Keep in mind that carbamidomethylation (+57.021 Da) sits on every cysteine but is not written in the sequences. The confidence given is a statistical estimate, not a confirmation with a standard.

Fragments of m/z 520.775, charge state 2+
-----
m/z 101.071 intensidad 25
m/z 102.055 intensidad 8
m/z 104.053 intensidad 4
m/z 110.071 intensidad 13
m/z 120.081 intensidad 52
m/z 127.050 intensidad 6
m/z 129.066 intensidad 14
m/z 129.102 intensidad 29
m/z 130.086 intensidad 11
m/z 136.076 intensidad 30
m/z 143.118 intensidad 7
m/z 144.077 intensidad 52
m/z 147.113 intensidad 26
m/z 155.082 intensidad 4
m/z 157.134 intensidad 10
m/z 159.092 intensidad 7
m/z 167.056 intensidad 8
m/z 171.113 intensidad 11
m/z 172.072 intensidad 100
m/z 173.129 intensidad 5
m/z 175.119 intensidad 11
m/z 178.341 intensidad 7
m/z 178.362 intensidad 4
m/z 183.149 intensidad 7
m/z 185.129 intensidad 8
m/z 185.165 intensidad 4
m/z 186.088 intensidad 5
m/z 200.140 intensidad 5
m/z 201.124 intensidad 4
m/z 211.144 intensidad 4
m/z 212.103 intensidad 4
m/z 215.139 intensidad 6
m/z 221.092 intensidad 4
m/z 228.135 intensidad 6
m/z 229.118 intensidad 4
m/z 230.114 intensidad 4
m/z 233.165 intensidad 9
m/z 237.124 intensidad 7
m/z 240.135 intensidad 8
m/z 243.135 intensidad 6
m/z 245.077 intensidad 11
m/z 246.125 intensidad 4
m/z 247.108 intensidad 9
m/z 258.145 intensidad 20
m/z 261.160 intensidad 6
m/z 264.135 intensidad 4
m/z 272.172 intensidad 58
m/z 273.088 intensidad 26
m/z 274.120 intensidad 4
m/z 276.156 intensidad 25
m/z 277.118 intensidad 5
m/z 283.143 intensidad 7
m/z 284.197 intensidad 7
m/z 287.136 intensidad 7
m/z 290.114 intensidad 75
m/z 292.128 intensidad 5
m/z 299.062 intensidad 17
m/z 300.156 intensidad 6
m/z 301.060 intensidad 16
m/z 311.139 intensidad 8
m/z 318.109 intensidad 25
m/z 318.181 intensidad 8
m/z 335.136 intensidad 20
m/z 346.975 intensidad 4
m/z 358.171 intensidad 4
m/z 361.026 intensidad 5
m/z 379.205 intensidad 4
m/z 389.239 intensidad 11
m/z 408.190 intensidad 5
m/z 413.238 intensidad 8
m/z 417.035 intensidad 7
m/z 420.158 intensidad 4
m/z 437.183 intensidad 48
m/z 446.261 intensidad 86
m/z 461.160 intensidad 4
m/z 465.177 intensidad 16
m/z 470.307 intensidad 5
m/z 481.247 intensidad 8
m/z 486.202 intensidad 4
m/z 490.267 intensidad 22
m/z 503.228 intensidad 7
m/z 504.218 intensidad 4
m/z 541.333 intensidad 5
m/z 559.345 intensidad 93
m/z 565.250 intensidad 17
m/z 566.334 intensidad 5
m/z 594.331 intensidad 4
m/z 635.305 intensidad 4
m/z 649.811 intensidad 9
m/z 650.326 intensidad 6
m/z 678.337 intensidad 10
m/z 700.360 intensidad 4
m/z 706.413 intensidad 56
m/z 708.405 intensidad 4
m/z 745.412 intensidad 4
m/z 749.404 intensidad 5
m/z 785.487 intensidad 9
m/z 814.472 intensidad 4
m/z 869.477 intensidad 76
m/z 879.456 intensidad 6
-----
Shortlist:
  [+43.0058]-QYFLGLEK: 90%
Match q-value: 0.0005
From protein: Photosystem I chlorophyll a/b-binding protein 3-1, chloroplastic (LHCA3, Q9SY97)
Position in protein: 183-190
Protein's organism: Arabidopsis thaliana
Order not shown by the fragments: none
Annotation:
101.071,imm(Q)
102.055,imm(E)
120.081,imm(F)
129.102,y1-H2O
130.086,y1-NH3
136.076,imm(Y)
143.118,internal LG-CO
144.077,a1
147.113,y1
171.113,internal LG
172.072,b1
215.139,internal LE-CO
233.165,internal FL-CO
243.135,internal LE
258.145,y2-H2O
261.160,internal FL
276.156,y2
283.143,internal YF-CO
284.197,internal LGL
300.156,internal GLE
311.139,internal YF
318.109,b2-NH3
318.181,internal FLG
335.136,b2
389.239,y3
413.238,internal LGLE
446.261,y4
465.177,b3-NH3
481.247,internal YFLG
541.333,y5-H2O
559.345,y5
706.413,y6
869.477,y7

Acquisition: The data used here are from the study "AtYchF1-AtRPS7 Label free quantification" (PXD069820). Species sampled: Arabidopsis thaliana. Label-free proteomics of Arabidopsis seedlings overexpressing AtYchF1 or AtRPS7 in their respective knockdown mutant backgrounds. Lines expressing interaction-deficient mutant forms are included to assess the functional significance of the YchF1–RPS7 interaction, with Columbia wild type as a control. Sample details: material: whole seedlings; time: 11 days old. Enzyme: trypsin. Precursors were fragmented using HCD; instrument: Orbitrap Fusion Lumos.